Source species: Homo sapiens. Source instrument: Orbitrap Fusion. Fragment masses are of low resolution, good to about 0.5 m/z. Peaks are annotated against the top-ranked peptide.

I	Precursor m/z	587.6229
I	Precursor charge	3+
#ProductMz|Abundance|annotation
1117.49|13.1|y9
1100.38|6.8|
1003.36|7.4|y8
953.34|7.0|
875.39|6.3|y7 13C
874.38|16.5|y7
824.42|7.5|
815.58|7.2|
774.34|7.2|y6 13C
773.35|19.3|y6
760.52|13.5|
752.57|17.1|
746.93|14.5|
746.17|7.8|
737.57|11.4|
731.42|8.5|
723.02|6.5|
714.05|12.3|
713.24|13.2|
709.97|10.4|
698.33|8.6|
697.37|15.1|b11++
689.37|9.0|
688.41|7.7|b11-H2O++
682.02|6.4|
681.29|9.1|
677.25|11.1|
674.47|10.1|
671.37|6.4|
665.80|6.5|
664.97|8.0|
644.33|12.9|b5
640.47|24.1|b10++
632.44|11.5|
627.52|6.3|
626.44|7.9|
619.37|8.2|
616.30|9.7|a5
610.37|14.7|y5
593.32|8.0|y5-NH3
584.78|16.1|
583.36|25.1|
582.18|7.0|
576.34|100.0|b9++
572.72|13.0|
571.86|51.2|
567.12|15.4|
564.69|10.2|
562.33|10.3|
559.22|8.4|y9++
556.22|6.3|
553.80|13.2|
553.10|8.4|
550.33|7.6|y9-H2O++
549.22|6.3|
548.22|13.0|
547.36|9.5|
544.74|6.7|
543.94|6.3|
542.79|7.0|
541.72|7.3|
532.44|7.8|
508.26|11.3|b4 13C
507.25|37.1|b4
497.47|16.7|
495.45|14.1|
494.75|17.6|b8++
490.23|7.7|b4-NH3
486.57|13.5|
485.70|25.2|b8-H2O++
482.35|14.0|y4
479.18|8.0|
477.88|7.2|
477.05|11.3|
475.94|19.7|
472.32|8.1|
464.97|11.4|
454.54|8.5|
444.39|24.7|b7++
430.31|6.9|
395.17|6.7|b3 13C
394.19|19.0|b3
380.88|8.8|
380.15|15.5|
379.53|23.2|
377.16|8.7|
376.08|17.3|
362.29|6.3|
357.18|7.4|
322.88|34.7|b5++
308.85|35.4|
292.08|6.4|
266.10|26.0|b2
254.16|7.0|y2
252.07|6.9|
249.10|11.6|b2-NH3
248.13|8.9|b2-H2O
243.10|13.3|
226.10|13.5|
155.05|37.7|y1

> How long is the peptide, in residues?
14 residues in total.

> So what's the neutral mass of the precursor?
1759.847 Da [(m/z − 1.00728) × 3].

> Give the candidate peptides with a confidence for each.
HQQLHNETYQNNVK[Label:13C(6)15N(2)]
Probability: 99%

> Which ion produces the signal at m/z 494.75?
m/z 494.75 corresponds to b8++, i.e. the first 8 residues (HQQLHNET), charge 2+.